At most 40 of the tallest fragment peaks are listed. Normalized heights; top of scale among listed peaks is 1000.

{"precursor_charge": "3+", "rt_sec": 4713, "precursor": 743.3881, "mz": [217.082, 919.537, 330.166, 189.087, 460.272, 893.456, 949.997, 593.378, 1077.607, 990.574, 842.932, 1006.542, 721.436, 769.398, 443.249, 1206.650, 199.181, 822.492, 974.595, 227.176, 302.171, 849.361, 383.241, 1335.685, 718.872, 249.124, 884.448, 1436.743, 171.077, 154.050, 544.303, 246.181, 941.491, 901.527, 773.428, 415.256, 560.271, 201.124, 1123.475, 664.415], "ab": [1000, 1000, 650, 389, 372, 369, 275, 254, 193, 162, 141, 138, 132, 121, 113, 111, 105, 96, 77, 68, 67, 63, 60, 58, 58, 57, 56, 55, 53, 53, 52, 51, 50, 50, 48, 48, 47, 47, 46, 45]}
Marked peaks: 189.087 [a2]; 199.181 [int II-CO]; 217.082 [b2]; 227.176 [int II]; 246.181 [y2]; 249.124 [int TF]; 302.171 [a3]; 330.166 [b3]; 383.241 [y3]; 415.256 [a4]; 443.249 [b4]; 460.272 [y9²⁺]; 544.303 [b5]; 593.378 [y5]; 664.415 [y6]; 718.872 [y14²⁺]; 721.436 [y7]; 769.398 [y15²⁺]; 822.492 [y8]; 842.932 [y16²⁺]; 884.448 [y17-H2O²⁺]; 893.456 [b8]; 901.527 [y9-H2O]; 919.537 [y9]; 941.491 [y18-NH3²⁺]; 949.997 [y18²⁺]; 990.574 [y10]; 1006.542 [y19²⁺]; 1077.607 [y11]; 1206.650 [y12]; 1335.685 [y13]; 1436.743 [y14]
Candidate: SEIITFTTEESAPTGAPLHVK
Estimated confidence: confident
Next best: -
Calculated monoisotopic mass: 2227.1372 Da; Precursor mass error: +2.4 ppm; Bond coverage: 17 of 20; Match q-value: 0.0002; Source protein: Fibronectin type-III domain-containing protein (WBGene00107389, A0A8R1UDF7); Protein positions: 2475-2495; Species: Pristionchus pacificus; Measured neutral mass: 2227.142 Da

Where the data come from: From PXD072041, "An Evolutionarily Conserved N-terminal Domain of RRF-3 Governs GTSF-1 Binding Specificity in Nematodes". The study's record names Caenorhabditis briggsae and Pristionchus pacificus. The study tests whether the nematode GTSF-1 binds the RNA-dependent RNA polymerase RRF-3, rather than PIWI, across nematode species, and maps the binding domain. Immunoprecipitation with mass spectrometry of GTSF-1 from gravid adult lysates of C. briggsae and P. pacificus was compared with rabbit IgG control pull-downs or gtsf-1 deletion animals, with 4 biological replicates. The sample: material: whole animals (gravid adults); genotype: wild type; treatment: IgG control (rabbit IgG); time: adult; extract: immunoprecipitation. The sample was digested using trypsin. Mass spectrometer: Q Exactive Plus. Fragmentation method: HCD.